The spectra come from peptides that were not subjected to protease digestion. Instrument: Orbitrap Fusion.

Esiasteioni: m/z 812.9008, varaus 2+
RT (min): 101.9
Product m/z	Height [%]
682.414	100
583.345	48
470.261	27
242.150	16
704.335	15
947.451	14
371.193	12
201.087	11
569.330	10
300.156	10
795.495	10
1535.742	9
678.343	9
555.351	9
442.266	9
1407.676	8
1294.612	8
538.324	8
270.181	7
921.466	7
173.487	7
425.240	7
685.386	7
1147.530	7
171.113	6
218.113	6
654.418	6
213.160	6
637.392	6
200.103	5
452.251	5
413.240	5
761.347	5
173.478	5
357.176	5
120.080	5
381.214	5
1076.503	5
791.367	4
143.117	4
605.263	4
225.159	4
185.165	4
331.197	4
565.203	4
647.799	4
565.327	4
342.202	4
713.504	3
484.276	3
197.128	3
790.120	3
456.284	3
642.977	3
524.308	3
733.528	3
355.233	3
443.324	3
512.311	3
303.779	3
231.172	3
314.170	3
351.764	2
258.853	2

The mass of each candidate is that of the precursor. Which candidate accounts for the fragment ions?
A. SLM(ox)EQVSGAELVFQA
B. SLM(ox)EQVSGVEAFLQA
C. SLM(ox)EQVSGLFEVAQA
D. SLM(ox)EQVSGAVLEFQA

Which one? B, SLM(ox)EQVSGVEAFLQA.

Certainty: almost certain
Fragment annotation:
120.080  Imm-F
200.103  y2-H2O
201.087  y2-NH3
218.113  y2
300.156  int(VEA)
314.170  y3-NH3
331.197  y3
357.176  int(EQV)
605.263  b5
678.343  y6
704.335  b6
791.367  b7
921.466  y9
947.451  b9
1076.503  b10
1147.530  b11
1294.612  b12
1407.676  b13
1535.742  b14